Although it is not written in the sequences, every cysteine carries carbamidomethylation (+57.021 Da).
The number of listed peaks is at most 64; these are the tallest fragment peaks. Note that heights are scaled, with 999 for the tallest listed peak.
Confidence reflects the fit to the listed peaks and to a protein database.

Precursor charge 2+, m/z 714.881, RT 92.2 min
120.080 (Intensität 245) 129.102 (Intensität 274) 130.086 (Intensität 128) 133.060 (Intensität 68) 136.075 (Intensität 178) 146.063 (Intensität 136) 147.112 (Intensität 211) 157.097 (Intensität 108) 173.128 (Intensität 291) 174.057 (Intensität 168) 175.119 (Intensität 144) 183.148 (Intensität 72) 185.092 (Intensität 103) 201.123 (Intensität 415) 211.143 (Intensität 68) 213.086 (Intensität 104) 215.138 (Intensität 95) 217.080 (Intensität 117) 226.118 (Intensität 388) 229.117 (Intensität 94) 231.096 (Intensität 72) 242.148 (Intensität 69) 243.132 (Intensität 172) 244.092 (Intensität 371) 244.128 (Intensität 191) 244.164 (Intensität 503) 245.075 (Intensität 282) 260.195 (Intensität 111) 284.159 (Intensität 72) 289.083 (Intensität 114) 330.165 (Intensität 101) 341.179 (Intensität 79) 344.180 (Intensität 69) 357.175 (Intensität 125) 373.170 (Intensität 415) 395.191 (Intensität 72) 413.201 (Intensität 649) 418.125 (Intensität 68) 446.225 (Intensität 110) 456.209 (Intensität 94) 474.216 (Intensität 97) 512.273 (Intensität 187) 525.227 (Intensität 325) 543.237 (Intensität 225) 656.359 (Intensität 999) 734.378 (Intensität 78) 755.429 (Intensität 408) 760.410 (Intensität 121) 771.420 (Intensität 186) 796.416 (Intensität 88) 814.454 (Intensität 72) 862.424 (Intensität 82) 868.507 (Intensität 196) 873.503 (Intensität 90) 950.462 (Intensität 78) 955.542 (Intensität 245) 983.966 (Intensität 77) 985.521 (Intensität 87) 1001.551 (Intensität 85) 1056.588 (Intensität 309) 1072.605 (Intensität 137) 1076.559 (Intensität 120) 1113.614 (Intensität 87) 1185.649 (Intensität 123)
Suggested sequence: [+43.0058]-SLETSLVPLSDPK
P(correct): 0.99
PTMs: carbamylation on the N-terminus
Molecular formula: C62H105N15O23
Intensity explained: 60%
Source protein: Galactokinase (GALK1, P51570)
Protein positions: 205-217
Protein's organism: Homo sapiens
Precursor neutral mass: 1427.747 Da
Order not shown by the fragments: S1-L2, P8-L9, S10-D11
Interpreted peaks:
y(1) 147.112
y(2) 244.164
y(4) 446.225
y(6) 656.359
y(7) 755.429
y(8) 868.507
y(9) 955.542
y(10) 1056.588
b(2) 244.128
b(3) 373.170
b(4) 474.216
y(1)-H2O 129.102
y(1)-NH3 130.086
y(3)-H2O 341.179
b(2)-H2O 226.118
b(4)-H2O 456.209
b(5)-H2O 543.237
internal SL-CO 173.128
internal PL-CO 183.148
internal DP-CO 185.092
internal SL 201.123
internal PL 211.143
internal DP 213.086
internal LE-CO 215.138
internal ET 231.096
internal LE 243.132
internal LET 344.180
internal PLSD 413.201

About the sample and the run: The sample originates from Homo sapiens. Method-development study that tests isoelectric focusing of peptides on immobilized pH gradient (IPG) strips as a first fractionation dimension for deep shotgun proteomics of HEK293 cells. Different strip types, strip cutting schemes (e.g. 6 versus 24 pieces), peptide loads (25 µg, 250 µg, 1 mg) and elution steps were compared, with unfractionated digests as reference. Experimental condition: run type: fraction series; strain: HEK293; material: cells; dose: 1 mg peptide; fraction: 01. Cleaved with trypsin. Acquired with HCD fragmentation.